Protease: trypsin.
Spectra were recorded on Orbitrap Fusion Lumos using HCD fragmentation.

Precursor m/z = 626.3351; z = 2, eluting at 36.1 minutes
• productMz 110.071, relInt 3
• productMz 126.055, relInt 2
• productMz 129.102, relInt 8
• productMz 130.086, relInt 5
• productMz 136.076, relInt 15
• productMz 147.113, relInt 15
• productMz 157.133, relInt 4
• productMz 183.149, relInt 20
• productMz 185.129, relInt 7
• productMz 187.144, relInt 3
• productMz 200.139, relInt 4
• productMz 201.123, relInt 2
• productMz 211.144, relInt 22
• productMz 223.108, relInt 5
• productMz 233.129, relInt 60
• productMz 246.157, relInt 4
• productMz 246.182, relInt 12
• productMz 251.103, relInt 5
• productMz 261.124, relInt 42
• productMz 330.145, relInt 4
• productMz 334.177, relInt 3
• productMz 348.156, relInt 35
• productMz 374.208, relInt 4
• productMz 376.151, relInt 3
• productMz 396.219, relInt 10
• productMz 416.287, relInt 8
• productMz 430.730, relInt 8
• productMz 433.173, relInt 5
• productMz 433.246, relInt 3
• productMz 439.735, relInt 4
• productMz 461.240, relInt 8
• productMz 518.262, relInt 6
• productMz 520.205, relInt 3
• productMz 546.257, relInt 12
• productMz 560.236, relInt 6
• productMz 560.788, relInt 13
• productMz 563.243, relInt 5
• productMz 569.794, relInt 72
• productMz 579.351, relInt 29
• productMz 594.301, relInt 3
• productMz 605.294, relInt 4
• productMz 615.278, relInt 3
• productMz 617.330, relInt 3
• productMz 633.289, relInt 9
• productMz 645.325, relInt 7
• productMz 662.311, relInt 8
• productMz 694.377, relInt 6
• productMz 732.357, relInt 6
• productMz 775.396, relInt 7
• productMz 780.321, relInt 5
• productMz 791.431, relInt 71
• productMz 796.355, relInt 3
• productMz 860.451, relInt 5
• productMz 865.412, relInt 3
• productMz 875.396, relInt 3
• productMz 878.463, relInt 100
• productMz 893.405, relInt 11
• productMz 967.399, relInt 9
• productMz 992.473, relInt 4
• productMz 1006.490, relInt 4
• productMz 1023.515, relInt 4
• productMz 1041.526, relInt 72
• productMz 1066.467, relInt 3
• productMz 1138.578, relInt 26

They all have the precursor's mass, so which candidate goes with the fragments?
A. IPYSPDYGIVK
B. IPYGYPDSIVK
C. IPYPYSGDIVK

A, IPYSPDYGIVK. The matched b and y ions number 17 for A, 12 for B and 11 for C.

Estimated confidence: 99%
Assignments: y8 878.463; y9 1041.526; y10^2 569.794; y7 791.431; internal PY-28 233.129; internal PY 261.124; internal PYS 348.156; y5 579.351; y10 1138.578; b2 211.144; a2 183.149; immonium Y 136.076; y1 147.113; y10-18^2 560.788; internal PDYGI 546.257; y2 246.182; b8 893.405; y7^2 396.219; y4 416.287; b4 461.240; y1-18 129.102; y8-18^2 430.730; internal PDYGIV 645.325; y6 694.377; internal PYSPD 560.236; internal PDYG 433.173; y1-17 130.086; internal YS 251.103; internal YS-28 223.108; y8-18 860.451; b3 374.208; b9 1006.490; internal PYS-18 330.145; y9-18 1023.515; y8^2 439.735; internal YGI 334.177; precursor-18^2 617.330; a4 433.246; b8-18 875.396; a8 865.412; internal PDY 376.151